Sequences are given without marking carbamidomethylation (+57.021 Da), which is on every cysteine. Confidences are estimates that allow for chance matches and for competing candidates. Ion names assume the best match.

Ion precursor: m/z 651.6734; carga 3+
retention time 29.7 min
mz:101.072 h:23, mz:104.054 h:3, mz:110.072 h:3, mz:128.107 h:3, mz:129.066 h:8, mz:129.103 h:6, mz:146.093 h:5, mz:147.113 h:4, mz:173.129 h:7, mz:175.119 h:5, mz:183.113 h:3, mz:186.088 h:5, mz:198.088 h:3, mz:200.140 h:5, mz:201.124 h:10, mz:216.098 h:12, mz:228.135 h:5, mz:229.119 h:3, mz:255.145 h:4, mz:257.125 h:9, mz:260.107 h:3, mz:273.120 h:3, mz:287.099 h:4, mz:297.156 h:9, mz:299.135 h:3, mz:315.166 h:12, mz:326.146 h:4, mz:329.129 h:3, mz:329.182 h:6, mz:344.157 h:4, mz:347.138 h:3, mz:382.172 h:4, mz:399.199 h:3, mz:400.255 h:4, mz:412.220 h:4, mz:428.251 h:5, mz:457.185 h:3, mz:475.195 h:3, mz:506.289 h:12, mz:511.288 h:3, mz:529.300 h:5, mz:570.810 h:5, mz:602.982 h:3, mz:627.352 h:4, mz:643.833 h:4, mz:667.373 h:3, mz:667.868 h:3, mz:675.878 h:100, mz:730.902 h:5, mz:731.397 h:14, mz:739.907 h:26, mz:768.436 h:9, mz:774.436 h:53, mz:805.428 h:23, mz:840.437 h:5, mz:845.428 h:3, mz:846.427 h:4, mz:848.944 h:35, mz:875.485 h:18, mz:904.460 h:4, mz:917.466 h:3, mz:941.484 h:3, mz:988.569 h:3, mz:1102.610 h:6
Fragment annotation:
175.12 → y1
768.44 → y8
506.29 → y10(2+)
570.81 → y11(2+)
627.35 → y12(2+)
675.88 → y13(2+)
739.91 → y14(2+)
805.43 → y15(2+)
848.94 → y16(2+)
941.48 → y18(2+)
129.07 → b2
257.13 → b3
344.16 → b4
475.20 → b5
255.15 → y2-NH3
730.90 → y14-H2O(2+)
731.40 → y14-NH3(2+)
840.44 → y16-NH3(2+)
904.46 → y17-NH3(2+)
326.15 → b4-H2O
457.19 → b5-H2O
101.07 → a2
173.13 → int SL-CO
183.11 → int SL-H2O
186.09 → int GQ
198.09 → int QS-H2O
201.12 → int SL
216.10 → int QS
260.11 → int MQ
273.12 → int GQS
329.13 → int QSM-H2O
329.18 → int GASL
347.14 → int QSM
104.05 → immonium M
Best candidate: AGQSMQPIESRPGASLAPR [very strong]
Molecular formula: C81H137N27O27S
Error: +4.4 ppm
Intensity explained: 66%
Cleavages seen: 11 of 18
Protein: Uncharacterized protein LOC116301037 (LOC116301037, A0A6P8IGJ0)
Precursor neutral mass: 1951.998 Da

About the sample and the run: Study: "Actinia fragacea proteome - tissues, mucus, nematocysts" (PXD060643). Source species: Actinia fragacea. Sample details: extract: SDT buffer protein extract, trypsin digest. Protein cleavage by trypsin. The mass spectrometer used was Q Exactive HF, with HCD as the fragmentation method.